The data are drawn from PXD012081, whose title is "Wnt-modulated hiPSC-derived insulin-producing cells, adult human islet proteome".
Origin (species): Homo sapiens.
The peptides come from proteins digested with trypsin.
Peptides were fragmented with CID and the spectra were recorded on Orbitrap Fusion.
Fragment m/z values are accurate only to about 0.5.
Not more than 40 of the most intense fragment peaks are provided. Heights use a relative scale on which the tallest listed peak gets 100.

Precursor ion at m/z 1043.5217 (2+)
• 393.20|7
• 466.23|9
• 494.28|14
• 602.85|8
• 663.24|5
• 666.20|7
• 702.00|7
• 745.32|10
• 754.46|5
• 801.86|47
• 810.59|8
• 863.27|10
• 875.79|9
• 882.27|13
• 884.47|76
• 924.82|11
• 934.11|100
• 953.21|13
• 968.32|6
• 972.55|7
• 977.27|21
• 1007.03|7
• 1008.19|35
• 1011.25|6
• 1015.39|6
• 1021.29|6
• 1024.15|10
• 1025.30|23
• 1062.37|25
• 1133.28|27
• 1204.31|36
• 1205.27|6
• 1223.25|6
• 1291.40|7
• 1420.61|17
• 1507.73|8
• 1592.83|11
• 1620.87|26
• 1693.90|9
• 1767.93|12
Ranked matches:
- [+229.1629]-YTPSGQAGAAASESLFVSN, very strong, 99%
PTMs: a TMT 6/10/11-plex tag on the N-terminus | Calculated mass: 2085.0218 Da | Error: +3.4 ppm | Share of listed intensity explained: 55% | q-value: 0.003 | Protein match: Fructose-bisphosphate aldolase A (ALDOA, P04075) | Taxon: Homo sapiens | Precursor neutral mass: 2085.029 Da
Annotated peaks:
• 393.20|7 = b1
• 466.23|9 = y4 or a2
• 494.28|14 = b2
• 602.85|8 = unassigned
• 663.24|5 = unassigned
• 666.20|7 = y6
• 702.00|7 = unassigned
• 745.32|10 = unassigned
• 754.46|5 = unassigned
• 801.86|47 = unassigned
• 810.59|8 = unassigned
• 863.27|10 = b6
• 875.79|9 = unassigned
• 882.27|13 = y8
• 884.47|76 = unassigned
• 924.82|11 = unassigned
• 934.11|100 = b7
• 953.21|13 = y9
• 968.32|6 = unassigned
• 972.55|7 = unassigned
• 977.27|21 = unassigned
• 1007.03|7 = unassigned
• 1008.19|35 = unassigned
• 1011.25|6 = unassigned
• 1015.39|6 = unassigned
• 1021.29|6 = unassigned
• 1024.15|10 = y10
• 1025.30|23 = unassigned
• 1062.37|25 = b9
• 1133.28|27 = b10
• 1204.31|36 = b11
• 1205.27|6 = b11 iso1
• 1223.25|6 = y13
• 1291.40|7 = b12
• 1420.61|17 = b13
• 1507.73|8 = b14
• 1592.83|11 = y17
• 1620.87|26 = b15
• 1693.90|9 = y18
• 1767.93|12 = b16